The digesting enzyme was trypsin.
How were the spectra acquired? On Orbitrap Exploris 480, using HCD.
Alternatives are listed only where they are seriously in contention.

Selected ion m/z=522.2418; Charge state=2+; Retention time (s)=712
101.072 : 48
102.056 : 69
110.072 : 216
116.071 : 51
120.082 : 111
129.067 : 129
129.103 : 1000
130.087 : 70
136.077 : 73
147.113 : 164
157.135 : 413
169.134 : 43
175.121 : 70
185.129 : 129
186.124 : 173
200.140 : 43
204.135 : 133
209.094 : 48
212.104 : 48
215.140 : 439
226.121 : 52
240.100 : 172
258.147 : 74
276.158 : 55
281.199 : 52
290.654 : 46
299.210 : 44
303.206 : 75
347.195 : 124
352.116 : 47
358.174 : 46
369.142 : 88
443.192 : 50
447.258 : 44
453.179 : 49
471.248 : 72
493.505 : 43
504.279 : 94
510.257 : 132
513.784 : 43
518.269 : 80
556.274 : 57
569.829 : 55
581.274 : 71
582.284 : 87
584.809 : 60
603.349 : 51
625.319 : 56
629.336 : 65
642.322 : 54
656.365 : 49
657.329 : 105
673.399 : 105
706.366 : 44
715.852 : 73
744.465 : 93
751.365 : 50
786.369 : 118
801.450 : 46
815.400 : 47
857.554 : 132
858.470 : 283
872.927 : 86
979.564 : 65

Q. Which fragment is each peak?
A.
101.072	imm Q
102.056	a1
120.082	imm F
129.103	y1-H2O
130.087	y1-NH3
136.077	imm Y
147.113	y1
240.100	b2-H2O
258.147	y2-H2O
276.158	y2
347.195	y3
369.142	b3-H2O
510.257	y4
657.329	y5
786.369	y6

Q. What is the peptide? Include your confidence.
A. EQEFYAEK [very high]
Another precursor seems to contribute: GKLALIATQK (2+, m/z 521.84): b2 186.124, b3 299.210, y4 447.258, y7 744.465, y8 857.554